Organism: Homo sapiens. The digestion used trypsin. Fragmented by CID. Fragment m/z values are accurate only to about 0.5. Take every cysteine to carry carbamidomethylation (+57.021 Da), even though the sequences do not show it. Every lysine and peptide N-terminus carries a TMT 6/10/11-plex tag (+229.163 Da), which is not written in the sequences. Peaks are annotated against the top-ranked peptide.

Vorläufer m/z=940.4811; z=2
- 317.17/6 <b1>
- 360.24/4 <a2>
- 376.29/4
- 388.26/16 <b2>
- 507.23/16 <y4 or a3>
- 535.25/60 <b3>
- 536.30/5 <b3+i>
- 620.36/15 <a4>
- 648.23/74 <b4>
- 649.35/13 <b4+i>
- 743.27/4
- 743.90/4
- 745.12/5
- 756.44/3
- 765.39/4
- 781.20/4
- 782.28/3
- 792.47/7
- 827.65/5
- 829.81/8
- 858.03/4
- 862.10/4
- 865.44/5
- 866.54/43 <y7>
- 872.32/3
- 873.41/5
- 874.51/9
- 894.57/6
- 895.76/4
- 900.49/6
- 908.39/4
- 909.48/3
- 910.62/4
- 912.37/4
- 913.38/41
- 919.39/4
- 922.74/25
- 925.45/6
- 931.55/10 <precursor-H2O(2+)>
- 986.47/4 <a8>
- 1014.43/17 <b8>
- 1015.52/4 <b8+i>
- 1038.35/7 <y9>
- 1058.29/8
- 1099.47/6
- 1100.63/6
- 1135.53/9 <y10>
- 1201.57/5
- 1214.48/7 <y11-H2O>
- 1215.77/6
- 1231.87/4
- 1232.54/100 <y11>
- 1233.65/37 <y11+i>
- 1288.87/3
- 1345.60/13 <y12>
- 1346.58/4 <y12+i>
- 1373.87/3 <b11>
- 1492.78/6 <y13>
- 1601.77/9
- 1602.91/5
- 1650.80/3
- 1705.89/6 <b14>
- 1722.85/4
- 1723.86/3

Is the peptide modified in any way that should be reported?
No.

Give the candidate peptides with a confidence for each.
1) SAFLPPGDFLVCGDR [98%]

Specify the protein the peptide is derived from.
tRNA (34-2'-O)-methyltransferase regulator WDR6 (WDR6, Q9NNW5), residues 497 to 511.

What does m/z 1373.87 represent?
The ion b11 accounts for m/z 1373.87: the first 11 residues (SAFLPPGDFLV), charge 1+.

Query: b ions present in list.
b1, b2, b3, b4, b8, b11 and b14.